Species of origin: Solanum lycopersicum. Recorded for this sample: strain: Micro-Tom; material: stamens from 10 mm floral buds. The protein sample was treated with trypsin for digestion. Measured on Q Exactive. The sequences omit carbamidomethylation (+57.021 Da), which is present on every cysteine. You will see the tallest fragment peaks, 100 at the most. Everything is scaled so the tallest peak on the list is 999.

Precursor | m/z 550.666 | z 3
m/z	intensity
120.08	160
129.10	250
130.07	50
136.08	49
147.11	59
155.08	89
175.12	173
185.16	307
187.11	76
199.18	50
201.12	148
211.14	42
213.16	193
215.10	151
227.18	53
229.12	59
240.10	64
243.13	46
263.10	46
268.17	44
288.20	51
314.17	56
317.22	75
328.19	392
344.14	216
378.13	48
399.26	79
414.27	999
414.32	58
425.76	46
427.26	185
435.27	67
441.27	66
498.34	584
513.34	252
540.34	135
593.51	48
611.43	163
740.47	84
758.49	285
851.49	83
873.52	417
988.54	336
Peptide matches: {"IVDVLIEQNIVPGIK": "50%", "IVDVLLEQNIVPGIK": "50%"}
Measured neutral mass: 1648.976 Da
Peak identities (first sequence): y1-H2O 129.10 | y1 147.11 | internal PG 155.08 | a2 185.16 | internal VD-CO 187.11 | internal LI-CO 199.18 | b2 213.16 | internal VD 215.10 | internal LI 227.18 | internal IE 243.13 | internal PGI 268.17 | internal VDV 314.17 | y3 317.22 | b3 328.19 | a4 399.26 | y4 414.27 | b4 427.26 | internal DVLI 441.27 | y5 513.34 | b5 540.34 | y7 740.47 | y8-NH3 851.49
Likely interfering peptide: IDDFLPILR (2+, m/z 551.32): y1 175.12 | b2 229.12 | y2 288.20 | b3 344.14 | y4 498.34 | y5 611.43 | y6 758.49 | y7 873.52 | y8 988.54